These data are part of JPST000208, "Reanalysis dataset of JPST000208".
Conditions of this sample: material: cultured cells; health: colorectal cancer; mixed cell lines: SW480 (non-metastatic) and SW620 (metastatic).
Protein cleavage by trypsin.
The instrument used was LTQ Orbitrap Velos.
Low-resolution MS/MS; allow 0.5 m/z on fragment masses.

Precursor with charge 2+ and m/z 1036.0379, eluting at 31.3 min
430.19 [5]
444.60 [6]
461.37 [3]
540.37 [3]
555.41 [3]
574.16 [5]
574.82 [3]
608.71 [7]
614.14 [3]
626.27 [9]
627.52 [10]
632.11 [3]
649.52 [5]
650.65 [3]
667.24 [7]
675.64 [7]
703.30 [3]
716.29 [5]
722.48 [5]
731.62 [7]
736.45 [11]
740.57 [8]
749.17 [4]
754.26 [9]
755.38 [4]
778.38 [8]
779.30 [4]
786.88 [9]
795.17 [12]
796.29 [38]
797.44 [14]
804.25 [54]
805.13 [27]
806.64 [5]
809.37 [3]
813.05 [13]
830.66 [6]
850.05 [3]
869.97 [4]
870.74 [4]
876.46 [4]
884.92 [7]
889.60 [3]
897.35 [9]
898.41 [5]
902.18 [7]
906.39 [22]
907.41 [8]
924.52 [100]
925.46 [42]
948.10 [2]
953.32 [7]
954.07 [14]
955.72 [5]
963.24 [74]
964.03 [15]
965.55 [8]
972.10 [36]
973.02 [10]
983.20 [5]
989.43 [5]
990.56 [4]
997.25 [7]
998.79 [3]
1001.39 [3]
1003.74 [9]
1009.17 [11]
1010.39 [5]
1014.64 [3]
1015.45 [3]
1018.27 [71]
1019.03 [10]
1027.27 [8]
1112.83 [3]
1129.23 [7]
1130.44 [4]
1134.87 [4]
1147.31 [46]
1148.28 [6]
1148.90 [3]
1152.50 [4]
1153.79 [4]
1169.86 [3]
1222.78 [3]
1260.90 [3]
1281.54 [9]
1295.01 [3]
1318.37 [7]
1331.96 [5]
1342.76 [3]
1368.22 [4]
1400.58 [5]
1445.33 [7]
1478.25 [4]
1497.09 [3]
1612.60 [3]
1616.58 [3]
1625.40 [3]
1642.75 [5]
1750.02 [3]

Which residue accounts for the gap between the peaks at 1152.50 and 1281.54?
Between the peaks lies a gap of 129.04, matching glutamate (E), for which the residue mass is 129.04.

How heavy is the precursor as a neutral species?
It is 2070.061 Da, since (m/z − 1.00728) × 2 gives that value.

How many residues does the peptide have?
It has 18 residues.

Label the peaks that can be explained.
626.27: y5
703.30: b6
736.45: y6-H2O
754.26: y6
755.38: y6 iso1
813.05: y14^2
902.18: b8-NH3
906.39: y8-H2O or y16^2
924.52: y8
925.46: y8 iso1
963.24: b17^2
1147.31: b10
1148.28: b10 iso1
1152.50: y10
1281.54: y11

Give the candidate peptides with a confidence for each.
FLADQQSEIDGLKGRHEK, probability 99%

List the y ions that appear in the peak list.
y5, y6, y8, y10, y11 and y14.

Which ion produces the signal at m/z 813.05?
The signal at m/z 813.05 is annotated y14^2: the last 14 residues (QQSEIDGLKGRHEK), charge 2+.